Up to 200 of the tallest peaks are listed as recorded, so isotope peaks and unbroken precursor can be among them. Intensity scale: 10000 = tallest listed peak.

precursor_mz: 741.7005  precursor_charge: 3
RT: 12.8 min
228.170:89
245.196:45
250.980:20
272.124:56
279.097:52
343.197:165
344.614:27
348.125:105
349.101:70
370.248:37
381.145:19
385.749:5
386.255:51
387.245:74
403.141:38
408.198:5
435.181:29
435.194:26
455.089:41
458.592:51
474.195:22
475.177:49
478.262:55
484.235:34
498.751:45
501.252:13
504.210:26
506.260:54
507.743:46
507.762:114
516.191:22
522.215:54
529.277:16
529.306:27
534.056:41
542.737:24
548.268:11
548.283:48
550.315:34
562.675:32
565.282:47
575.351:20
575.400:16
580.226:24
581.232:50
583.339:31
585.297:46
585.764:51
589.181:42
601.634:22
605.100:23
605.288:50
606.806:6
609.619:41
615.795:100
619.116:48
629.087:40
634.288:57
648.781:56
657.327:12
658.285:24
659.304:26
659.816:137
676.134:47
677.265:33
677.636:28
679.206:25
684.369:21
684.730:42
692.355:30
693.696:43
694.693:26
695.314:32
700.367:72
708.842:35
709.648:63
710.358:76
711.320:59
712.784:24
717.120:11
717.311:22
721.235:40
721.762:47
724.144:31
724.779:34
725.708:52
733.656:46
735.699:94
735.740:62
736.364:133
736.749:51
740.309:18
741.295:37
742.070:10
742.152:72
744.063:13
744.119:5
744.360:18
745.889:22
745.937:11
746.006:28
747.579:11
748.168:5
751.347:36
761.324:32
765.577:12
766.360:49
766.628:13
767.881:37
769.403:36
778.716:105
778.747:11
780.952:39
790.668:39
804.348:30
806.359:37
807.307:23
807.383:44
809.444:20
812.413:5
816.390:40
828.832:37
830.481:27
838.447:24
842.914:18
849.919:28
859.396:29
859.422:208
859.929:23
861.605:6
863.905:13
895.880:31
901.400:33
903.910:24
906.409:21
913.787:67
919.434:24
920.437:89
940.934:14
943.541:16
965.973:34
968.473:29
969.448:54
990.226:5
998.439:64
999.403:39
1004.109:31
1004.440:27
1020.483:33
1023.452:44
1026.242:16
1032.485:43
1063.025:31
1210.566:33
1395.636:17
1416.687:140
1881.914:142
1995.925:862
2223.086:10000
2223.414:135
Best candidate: VKDYSVDVSTDGEKWQPAAK - 90%
Mods: none | Theoretical neutral mass: 2222.0855 Da | Precursor mass error: -2.6 ppm | Intensity explained: 68% | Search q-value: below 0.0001 | Order not fixed by the main ion series: V1-K2, S5-V6, V8-T10, G12-Q16, P17-K20
Explained peaks:
b2	228.170
b3	343.197
a4	478.262
b4	506.260
y10^2	565.282
b11^2	605.288
y11-18^2	606.806
b6	692.355
parent-18^3	735.699
b7	807.383
y16^2	859.422
y16^2 M+1	859.929
b16^2	919.434
y18	1995.925
parent	2223.086

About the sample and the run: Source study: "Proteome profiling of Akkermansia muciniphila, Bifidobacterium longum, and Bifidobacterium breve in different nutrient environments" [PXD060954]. Source organism: Akkermansia muciniphila ATCC BAA-835. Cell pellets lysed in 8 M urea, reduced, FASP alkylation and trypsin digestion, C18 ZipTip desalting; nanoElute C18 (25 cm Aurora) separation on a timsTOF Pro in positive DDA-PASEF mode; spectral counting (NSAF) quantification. Digestion: trypsin. Acquired on timsTOF Pro.